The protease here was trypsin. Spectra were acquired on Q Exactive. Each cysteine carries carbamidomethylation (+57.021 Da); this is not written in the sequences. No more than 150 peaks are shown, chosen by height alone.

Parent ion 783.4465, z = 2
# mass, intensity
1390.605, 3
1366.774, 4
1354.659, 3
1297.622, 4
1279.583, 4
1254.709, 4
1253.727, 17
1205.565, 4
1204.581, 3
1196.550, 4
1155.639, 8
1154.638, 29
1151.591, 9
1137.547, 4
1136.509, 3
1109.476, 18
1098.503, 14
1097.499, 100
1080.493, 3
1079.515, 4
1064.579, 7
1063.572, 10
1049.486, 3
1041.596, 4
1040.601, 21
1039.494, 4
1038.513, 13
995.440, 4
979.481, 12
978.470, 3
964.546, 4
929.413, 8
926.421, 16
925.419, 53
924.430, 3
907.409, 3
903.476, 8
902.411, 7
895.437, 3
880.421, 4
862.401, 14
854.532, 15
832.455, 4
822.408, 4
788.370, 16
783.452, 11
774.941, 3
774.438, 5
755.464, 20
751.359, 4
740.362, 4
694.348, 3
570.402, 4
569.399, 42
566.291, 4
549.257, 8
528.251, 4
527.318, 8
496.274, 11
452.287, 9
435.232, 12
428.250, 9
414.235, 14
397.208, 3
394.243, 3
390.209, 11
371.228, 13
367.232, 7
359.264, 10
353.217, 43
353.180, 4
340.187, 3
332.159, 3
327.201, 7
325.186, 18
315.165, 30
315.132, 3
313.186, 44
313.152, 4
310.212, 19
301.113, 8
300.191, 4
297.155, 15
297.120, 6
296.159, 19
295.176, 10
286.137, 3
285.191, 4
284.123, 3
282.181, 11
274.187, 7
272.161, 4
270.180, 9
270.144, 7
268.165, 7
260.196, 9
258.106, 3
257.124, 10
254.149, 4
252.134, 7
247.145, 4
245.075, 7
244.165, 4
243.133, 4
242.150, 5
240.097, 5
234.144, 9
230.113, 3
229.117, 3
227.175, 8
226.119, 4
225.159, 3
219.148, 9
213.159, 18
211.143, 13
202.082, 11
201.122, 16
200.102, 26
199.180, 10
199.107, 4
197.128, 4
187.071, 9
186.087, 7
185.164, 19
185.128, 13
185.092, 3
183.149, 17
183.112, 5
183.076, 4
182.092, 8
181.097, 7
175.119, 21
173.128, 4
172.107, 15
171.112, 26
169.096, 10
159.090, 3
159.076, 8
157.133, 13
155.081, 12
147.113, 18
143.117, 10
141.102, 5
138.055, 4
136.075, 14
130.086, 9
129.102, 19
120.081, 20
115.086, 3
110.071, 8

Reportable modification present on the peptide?
None.

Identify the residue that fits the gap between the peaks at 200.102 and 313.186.
They sit 113.084 apart, and that matches leucine or isoleucine (L/I) (residue mass 113.084).

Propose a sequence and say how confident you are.
QALVNGEVGEPIVIK
Chance of being right: 0.99
Runners-up: nothing close

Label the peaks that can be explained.
129.102 -> y1-H2O, 130.086 -> y1-NH3, 147.113 -> y1, 172.107 -> a2, 182.092 -> b2-H2O, 183.076 -> b2-NH3, 200.102 -> b2, 260.196 -> y2, 284.123 -> int GEP, 285.191 -> a3, 286.137 -> int GEV, 295.176 -> b3-H2O, 296.159 -> b3-NH3, 301.113 -> int NGE, 310.212 -> int PIV, 313.186 -> b3, 327.201 -> int LVN, 340.187 -> int EPI, 359.264 -> y3, 394.243 -> b4-H2O, 397.208 -> int GEPI, 566.291 -> b6-NH3, 569.399 -> y5, 570.402 -> y5 isotope, 694.348 -> b7-H2O, 755.464 -> y7, 774.438 -> prec-H2O++, 774.941 -> prec-H2O++ isotope, 783.452 -> prec++, 854.532 -> y8, 979.481 -> b10-H2O, 1040.601 -> y10, 1041.596 -> y10 isotope, 1154.638 -> y11, 1155.639 -> y11 isotope
Probably mixed in: NSLVLIPSENYTSK (2+, m/z 782.91): 202.082 -> b2, 234.144 -> y2, 315.165 -> b3, 414.235 -> b4, 527.318 -> b5, 925.419 -> y8, 1038.513 -> y9, 1151.591 -> y10